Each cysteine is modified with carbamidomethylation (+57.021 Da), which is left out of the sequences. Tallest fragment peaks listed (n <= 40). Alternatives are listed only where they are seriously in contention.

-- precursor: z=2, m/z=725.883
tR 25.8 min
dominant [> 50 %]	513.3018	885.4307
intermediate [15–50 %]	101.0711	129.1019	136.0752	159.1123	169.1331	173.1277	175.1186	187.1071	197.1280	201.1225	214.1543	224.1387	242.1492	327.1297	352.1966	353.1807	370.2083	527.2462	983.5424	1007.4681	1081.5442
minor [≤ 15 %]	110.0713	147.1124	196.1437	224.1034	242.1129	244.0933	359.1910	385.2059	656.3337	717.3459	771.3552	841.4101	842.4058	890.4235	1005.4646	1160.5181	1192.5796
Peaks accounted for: 147.1124 = y1 +K, 359.1910 = y3 +PD, 717.3459 = y6 +TQE, 885.4307 = y8 +PA, 1081.5442 = y10 +PV, 242.1492 = b2 +QL, 370.2083 = b3 +Q, 129.1019 = y1-18, 771.3552 = y7-17, 1192.5796 = y11-17, 224.1387 = b2-18, 352.1966 = b3-18, 353.1807 = b3-17, 101.0711 = a1, 214.1543 = a2, 527.2462 = PATQE internal
Shortlist:
#1 QLQPVPATQEPDK: confident, 99%
Modified residues: none
Chemical formula: C63H103N17O22
Theoretical neutral mass: 1449.7464 Da
Share of listed intensity explained: 41%
Source protein: Delta and Notch-like epidermal growth factor-related receptor (DNER, Q8NFT8)
Taxon: Homo sapiens
Residues the ladder does not order: Q1-L2, P4-V5, P6-A7, T8-E10, P11-D12

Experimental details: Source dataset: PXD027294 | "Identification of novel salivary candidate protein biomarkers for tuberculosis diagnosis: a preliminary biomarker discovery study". Sample origin: Homo sapiens. Salivary proteins methanol/chloroform precipitated, FASP trypsin digestion, C18 desalting; nanoLC C18 (60 min 6-40% acetonitrile gradient) on Q Exactive Orbitrap, top-10 data-dependent acquisition, positive mode. Sample conditions: material: saliva. Proteolytic enzyme: trypsin. Instrument: Q Exactive (fragmentation by HCD).